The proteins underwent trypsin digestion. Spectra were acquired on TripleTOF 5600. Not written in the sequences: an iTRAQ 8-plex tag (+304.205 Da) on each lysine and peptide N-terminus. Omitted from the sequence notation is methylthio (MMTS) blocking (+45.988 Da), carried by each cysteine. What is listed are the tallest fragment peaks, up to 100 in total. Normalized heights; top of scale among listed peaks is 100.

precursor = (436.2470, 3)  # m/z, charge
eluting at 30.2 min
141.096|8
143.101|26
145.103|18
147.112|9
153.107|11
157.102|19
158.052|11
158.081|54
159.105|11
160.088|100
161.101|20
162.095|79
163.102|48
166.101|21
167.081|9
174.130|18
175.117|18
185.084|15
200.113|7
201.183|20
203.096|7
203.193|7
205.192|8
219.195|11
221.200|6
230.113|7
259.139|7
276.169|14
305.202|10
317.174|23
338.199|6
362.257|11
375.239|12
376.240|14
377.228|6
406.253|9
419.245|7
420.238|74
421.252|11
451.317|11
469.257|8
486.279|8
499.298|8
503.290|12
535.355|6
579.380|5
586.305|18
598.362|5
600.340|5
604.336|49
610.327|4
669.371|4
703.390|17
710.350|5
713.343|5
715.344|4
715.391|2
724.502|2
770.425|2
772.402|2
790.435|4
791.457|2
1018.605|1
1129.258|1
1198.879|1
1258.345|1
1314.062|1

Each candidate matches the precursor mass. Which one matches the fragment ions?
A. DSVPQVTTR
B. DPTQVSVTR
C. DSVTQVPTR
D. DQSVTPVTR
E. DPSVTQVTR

(E)
How many b and y ions does each candidate match? 5 for A, 5 for B, 4 for C, 4 for D and 8 for E.

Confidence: 99%
Peak assignments: b1 = 420.238 | b3 = 604.336 | b3-H2O = 586.305 | y1 = 175.117 | b4 = 703.390 | y2 = 276.169 | y4 = 503.290 | y3 = 375.239 | y2-NH3 = 259.139 | y7 = 790.435